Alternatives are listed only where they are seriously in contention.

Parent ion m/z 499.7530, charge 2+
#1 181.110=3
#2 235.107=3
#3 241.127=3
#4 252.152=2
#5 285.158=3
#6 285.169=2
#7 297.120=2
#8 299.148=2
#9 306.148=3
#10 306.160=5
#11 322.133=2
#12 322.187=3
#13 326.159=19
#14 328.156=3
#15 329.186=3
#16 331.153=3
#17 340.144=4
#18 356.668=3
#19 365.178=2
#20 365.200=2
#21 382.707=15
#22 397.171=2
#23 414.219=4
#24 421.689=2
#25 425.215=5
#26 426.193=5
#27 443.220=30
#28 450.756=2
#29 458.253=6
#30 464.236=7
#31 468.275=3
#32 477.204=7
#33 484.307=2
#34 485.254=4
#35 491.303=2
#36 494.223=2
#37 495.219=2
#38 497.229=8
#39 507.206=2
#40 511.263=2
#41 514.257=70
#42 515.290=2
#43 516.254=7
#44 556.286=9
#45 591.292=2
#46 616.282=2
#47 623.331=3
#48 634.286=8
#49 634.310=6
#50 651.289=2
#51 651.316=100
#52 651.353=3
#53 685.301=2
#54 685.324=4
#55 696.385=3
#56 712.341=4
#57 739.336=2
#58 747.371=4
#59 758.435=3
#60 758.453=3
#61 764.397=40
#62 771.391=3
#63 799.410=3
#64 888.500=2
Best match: AYLHAHMR, probability 0.99
Mods: none; Elemental formula: C44H67N15O10S; Precursor error: -0.2 ppm; Cleavages seen: 6 of 7
Fragment matches:
| m/z | ion |
|---|---|
| 235.107 | b2+ |
| 306.160 | y2+ |
| 322.187 | internal-LHA |
| 326.159 | y5++ |
| 340.144 | internal-AHM |
| 382.707 | y6++ |
| 426.193 | y3-NH3+ |
| 443.220 | y3+ |
| 464.236 | y7++ |
| 477.204 | internal-HAHM |
| 485.254 | b4+ |
| 497.229 | y4-NH3+ |
| 514.257 | y4+ |
| 556.286 | b5+ |
| 634.286 | y5-NH3+ |
| 651.316 | y5+ |
| 747.371 | y6-NH3+ |
| 764.397 | y6+ |

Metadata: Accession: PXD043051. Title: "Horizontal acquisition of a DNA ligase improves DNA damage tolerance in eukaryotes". This one is from Adineta vaga. Experimental condition: material: whole animal soluble protein extract. Proteolytic enzyme: trypsin. Which instrument? timsTOF Pro.